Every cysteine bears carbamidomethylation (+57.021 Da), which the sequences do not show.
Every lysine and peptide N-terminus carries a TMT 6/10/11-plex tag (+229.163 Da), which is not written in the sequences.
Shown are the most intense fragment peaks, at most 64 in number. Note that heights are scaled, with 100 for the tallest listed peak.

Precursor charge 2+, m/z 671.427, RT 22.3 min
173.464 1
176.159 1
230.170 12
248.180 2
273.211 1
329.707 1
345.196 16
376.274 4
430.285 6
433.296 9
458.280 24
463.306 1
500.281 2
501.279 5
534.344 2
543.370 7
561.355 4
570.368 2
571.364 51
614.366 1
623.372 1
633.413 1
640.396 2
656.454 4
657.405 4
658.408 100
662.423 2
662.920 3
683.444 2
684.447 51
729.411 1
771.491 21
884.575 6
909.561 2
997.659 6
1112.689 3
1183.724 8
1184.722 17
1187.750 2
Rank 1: DLIIPQGK - 0.99
PTMs: only the fixed ones
Molecular formula: C56[13C]8H110N12[15N]2O16
Calculated monoisotopic mass: 1340.8433 Da
Bond coverage: 7 of 7
Protein: Alcohol dehydrogenase-like protein (CTHT_0049370, G0SB93)
Protein's organism: Chaetomium thermophilum
Observed mass: 1340.839 Da
Residues whose order the peaks leave open: none
Peak labels: 230.170 = tag ion | 329.707 = y_4++ | 345.196 = b_1 | 376.274 = y_1 | 430.285 = a_2 | 433.296 = y_2 | 458.280 = b_2 | 543.370 = a_3 | 561.355 = y_3 | 571.364 = b_3 | 640.396 = y_4-H2O | 656.454 = a_4 | 658.408 = y_4 | 662.423 = parent-H2O++ | 662.920 = parent-NH3++ | 684.447 = b_4 | 771.491 = y_5 | 884.575 = y_6 | 909.561 = b_6 | 997.659 = y_7

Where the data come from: organism=Thermochaetoides thermophila. The sample: strain: CGMCC 3.17990; material: mycelium; medium: CCM medium; time: 3 days growth; temperature: 30, 50 and 55 °C mixed in one TMT set; fraction: 10. Protease for the digest: trypsin. The mass spectrometer used was Q Exactive Plus, with HCD as the fragmentation method.